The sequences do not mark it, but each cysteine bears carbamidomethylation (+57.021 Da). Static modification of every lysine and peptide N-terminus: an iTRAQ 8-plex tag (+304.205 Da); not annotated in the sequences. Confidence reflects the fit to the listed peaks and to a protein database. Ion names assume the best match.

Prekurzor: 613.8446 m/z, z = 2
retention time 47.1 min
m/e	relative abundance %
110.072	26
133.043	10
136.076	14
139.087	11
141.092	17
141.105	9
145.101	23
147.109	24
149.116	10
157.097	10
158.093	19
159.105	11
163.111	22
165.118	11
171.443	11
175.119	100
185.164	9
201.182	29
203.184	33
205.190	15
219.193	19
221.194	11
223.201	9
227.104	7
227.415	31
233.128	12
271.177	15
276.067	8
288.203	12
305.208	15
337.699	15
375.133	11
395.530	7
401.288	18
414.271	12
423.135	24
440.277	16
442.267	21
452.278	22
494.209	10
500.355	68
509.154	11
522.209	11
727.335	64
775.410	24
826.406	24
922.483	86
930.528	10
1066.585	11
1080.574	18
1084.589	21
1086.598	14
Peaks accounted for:
175.119	y(1)
288.203	y(2)
401.288	y(3)
500.355	y(4)
775.410	y(6)
452.278	b(1)
727.335	b(3)
826.406	b(4)
158.093	y(1)-NH3
271.177	y(2)-NH3
375.133	internal CDV
133.043	immonium C(cam)
Best candidate: FCDVLLR 0.98
Modified residues: only the fixed ones
Formula: C48[13C]7H91N14[15N]O14S
Calculated monoisotopic mass: 1225.6796 Da
Error: -4.0 ppm
Intensity explained: 36%
Source protein: BTB/POZ domain zinc finger transcription factor (PATZ1, A0A452FCY6)
Taxon: Capra hircus
Neutral mass: 1225.675 Da
Order not shown by the fragments: C2-D3

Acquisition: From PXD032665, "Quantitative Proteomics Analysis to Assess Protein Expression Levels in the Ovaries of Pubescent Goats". The sample derives from Capra hircus. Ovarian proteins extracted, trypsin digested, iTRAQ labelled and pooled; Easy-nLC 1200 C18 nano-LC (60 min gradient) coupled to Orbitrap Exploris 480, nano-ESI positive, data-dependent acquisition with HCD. Recorded for this sample: strain: Anhui white goat; material: ovary; itraq mix: prepubertal and pubertal ovaries. Proteins were cut into peptides with trypsin.